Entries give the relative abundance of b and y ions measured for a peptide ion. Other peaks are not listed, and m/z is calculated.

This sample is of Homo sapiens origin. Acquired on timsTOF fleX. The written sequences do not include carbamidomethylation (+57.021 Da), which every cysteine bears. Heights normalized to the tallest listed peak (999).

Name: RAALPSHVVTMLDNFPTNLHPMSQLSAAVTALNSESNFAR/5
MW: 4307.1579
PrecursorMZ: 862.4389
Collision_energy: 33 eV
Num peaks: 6
810.374 855 y7
924.417 806 y8
998.991 518 y19^2+
1037.501 999 y9
1039.546 120 b19^2+
1108.538 433 y10

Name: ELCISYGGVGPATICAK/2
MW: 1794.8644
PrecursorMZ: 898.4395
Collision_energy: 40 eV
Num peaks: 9
817.424 557 y8
880.387 786 b8
916.492 573 y9
973.514 770 y10
979.455 229 b9
1030.535 229 y11
1036.477 410 b10
1193.598 999 y12
1280.630 164 y13

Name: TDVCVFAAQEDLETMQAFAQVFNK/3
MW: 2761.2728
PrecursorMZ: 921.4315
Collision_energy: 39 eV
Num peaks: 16
592.300 243 y10^2+
707.345 557 y12^2+
722.318 71 b6
853.457 214 y7
864.392 250 b8
924.494 999 y8
949.951 328 y16^2+
985.470 150 y17^2+
992.451 485 b9
1020.988 564 y18^2+
1052.552 856 y9
1094.523 428 y19^2+
1121.493 328 b10
1183.593 243 y10
1273.606 78 y22^2+
1284.641 414 y11

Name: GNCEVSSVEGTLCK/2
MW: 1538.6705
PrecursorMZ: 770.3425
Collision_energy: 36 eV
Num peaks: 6
806.408 162 y7
893.440 764 y8
962.388 999 b9
980.472 925 y9
1019.410 911 b10
1079.540 661 y10

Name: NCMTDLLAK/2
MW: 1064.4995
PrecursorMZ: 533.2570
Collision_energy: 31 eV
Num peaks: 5
406.121 999 b3
507.169 468 b4
735.280 544 b6
791.433 303 y7
951.464 721 y8